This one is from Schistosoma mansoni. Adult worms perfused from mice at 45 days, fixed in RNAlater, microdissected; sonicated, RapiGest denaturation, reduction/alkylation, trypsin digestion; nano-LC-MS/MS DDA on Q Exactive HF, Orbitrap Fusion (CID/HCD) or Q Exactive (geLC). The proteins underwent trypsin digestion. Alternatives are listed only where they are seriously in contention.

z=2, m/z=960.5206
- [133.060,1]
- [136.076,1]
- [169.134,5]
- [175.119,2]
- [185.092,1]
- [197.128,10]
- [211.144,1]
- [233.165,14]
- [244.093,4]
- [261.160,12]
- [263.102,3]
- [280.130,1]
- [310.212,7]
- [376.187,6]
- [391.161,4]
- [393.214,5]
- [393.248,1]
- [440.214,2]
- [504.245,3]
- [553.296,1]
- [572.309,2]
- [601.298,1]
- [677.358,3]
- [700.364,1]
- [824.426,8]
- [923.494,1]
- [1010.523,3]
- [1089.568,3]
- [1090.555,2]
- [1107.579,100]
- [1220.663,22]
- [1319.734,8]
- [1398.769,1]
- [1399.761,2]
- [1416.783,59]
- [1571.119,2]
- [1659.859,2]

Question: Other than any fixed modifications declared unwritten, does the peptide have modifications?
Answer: No, none.

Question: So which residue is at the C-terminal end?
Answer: Arginine [R].

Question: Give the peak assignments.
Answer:
| m/z | ion |
|---|---|
| 175.119 | y1 |
| 677.358 | y6 |
| 824.426 | y7 |
| 923.494 | y8 |
| 1010.523 | y9 |
| 1107.579 | y10 |
| 1220.663 | y11 |
| 1319.734 | y12 |
| 1416.783 | y13 |
| 1659.859 | y15 |
| 261.160 | b2 |
| 376.187 | b3 |
| 504.245 | b4 |
| 601.298 | b5 |
| 700.364 | b6 |
| 572.309 | y5-18 |
| 1089.568 | y10-18 |
| 1090.555 | y10-17 |
| 1398.769 | y13-18 |
| 1399.761 | y13-17 |
| 233.165 | a2 |
| 169.134 | PV-28 internal |
| 185.092 | PS internal |
| 197.128 | PV internal |
| 211.144 | LP internal |
| 244.093 | DQ internal |
| 263.102 | FD internal |
| 310.212 | PVL internal |
| 391.161 | FDQ internal |
| 440.214 | DQPV internal |

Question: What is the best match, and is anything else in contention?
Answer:
* IFDQPVLPSVFSTNSLR (probable, 90%)

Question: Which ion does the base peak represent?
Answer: m/z 1107.579 = y10; the last 10 residues (PSVFSTNSLR), charge 1+.

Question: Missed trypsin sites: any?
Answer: No, none.

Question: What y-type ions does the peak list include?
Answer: y1, y6, y7, y8, y9, y10, y11, y12, y13 and y15.

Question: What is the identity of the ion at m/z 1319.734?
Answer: You are looking at y12 at m/z 1319.734, which corresponds to the last 12 residues (VLPSVFSTNSLR), charge 1+.